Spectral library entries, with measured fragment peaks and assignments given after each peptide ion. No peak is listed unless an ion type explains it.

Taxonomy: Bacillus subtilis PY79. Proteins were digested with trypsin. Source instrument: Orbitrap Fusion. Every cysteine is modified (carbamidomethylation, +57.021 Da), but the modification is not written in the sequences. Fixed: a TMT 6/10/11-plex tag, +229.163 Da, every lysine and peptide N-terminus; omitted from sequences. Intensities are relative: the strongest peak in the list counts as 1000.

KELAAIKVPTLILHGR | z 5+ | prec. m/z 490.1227
110.072; 65 imm(H)
175.120; 45 y1
195.088; 15 internal HG
230.171; 154 cleaved tag
232.141; 52 y2
251.151; 38 internal LH
352.174; 42 y3-NH3
369.201; 194 y3
465.259; 18 y4-NH3
482.285; 208 y4
559.435; 13 a1
595.370; 108 y5
688.478; 23 a2
708.455; 45 y6
716.474; 81 b2
801.562; 23 a3
809.503; 30 y7
829.557; 82 b3
872.600; 25 a4
900.595; 151 b4
906.555; 52 y8
971.632; 277 b5
1084.717; 104 b6
1413.982; 184 a7
1441.977; 1000 b7
1513.050; 223 a8
1541.045; 646 b8
1638.100; 16 b9
1711.150; 179 a10
1721.134; 238 b10-H2O
1739.146; 415 b10
1824.233; 104 a11
1834.221; 22 b11-H2O
1852.232; 55 b11
Match probability: 0.99

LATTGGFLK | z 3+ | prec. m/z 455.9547
120.081; 643 imm(F)
159.077; 11 internal TG
216.099; 10 internal TGG
230.171; 325 cleaved tag
315.261; 162 a1
343.256; 385 b1
359.251; 27 y1-NH3
376.277; 1000 y1
386.298; 47 a2
414.293; 324 b2
471.351; 12 y2-H2O
487.346; 46 a3
489.362; 720 y2
497.331; 165 b3-H2O
515.341; 211 b3
588.394; 40 a4
598.379; 106 b4-H2O
616.389; 113 b4
636.431; 64 y3
645.416; 20 a5
655.400; 108 b5-H2O
673.411; 294 b5
693.452; 44 y4
702.437; 135 a6
712.422; 36 b6-H2O
730.433; 644 b6
750.474; 51 y5
849.506; 191 a7
877.501; 66 b7
Match probability: 0.99

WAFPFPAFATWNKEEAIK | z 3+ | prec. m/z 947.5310
120.081; 124 imm(F)
159.092; 56 imm(W)
230.171; 1000 cleaved tag
316.167; 133 internal AFP
376.277; 286 y1
387.205; 35 internal PAFA
388.256; 177 a1
413.220; 42 internal PFPA
416.251; 456 b1
459.293; 151 a2
487.288; 713 b2
489.361; 91 y2
560.399; 123 y3
606.363; 203 a3
634.357; 508 b3
689.441; 84 y4
818.487; 91 y5
850.485; 82 a5
878.479; 168 b5
982.061; 34 y13 2+
1046.574; 35 b7
1175.748; 91 y6
1289.788; 114 y7
1475.874; 40 y8
Match probability: 0.99

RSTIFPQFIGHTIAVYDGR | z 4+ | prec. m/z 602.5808
110.072; 548 imm(H)
120.081; 238 imm(F)
136.076; 69 imm(Y)
167.093; 61 internal GH-CO
175.120; 72 y1
195.088; 57 internal GH
226.120; 70 internal PQ
230.171; 408 cleaved tag
232.141; 345 y2
330.142; 53 y3-NH3
347.169; 131 y3
493.207; 56 y4-NH3
510.233; 106 y4
609.302; 93 y5
670.412; 58 b4-NH3
680.339; 330 y6
793.424; 216 y7
806.512; 179 a5
817.482; 70 b5-NH3
834.507; 372 b5
894.472; 159 y8
931.560; 129 b6
1031.624; 223 a7
1059.618; 1000 b7
1088.551; 52 y10
1178.691; 283 a8
1206.691; 730 b8
1291.778; 82 a9
1319.772; 170 b9
1376.792; 651 b10
1596.890; 188 b12-H2O
1614.908; 138 b12
Match probability: 0.99

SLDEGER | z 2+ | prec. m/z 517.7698
102.055; 105 imm(E)
112.087; 49 imm(R-NH3)
158.093; 196 y1-NH3
175.119; 596 y1
230.170; 266 cleaved tag
245.078; 48 internal DE
317.204; 149 b1
361.184; 296 y3
402.290; 64 a2
430.287; 79 b2
490.227; 752 y4
508.768; 109 p-H2O 2+
545.315; 1000 b3
646.363; 107 a4
674.358; 334 b4
701.306; 104 y6-NH3
731.379; 396 b5
832.426; 109 a6
860.424; 253 b6
Match probability: 0.99